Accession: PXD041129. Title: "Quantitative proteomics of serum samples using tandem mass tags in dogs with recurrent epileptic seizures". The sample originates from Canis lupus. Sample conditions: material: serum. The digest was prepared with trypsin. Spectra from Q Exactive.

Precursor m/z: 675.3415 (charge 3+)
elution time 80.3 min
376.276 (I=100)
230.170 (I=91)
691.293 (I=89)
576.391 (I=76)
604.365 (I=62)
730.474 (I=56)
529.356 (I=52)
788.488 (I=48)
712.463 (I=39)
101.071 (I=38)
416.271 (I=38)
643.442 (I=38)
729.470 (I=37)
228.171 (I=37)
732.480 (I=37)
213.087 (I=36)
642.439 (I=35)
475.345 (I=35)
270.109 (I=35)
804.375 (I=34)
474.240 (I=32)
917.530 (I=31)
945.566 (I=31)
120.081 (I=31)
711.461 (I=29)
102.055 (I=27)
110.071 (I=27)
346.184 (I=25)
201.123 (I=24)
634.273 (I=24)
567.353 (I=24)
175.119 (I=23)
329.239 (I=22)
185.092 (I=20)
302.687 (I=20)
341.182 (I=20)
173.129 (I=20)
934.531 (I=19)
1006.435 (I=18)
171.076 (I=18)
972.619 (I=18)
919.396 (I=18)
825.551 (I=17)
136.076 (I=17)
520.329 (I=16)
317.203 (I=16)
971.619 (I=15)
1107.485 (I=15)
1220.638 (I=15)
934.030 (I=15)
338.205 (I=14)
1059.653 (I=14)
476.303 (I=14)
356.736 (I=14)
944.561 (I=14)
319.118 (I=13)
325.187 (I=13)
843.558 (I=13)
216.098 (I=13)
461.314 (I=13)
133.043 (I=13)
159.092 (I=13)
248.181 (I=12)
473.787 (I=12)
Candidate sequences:
1) [TMT6plex]-VFQALETSDLGC[Carbamidomethyl]GAGGGR: 99%
Modified residues: a TMT 6/10/11-plex tag on the N-terminus and carbamidomethylation on C12 | Elemental formula: C82[13C]4H139N24[15N]O29S | Intensity explained: 36% | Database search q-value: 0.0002 | Neutral mass: 2023.003 Da | Order not shown by the fragments: A4-L5, G13-A14
Peak annotations: {"101.071": "immonium Q", "102.055": "immonium E", "120.081": "immonium F", "133.043": "immonium C(cam)", "175.119": "y1", "230.170": "intact tag", "329.239": "b1", "346.184": "y4", "474.240": "y6", "476.303": "b2", "604.365": "b3", "634.273": "y7", "691.293": "y8", "788.488": "b5", "804.375": "y9", "917.530": "b6", "919.396": "y10", "1006.435": "y11", "1107.485": "y12", "1220.638": "b9"}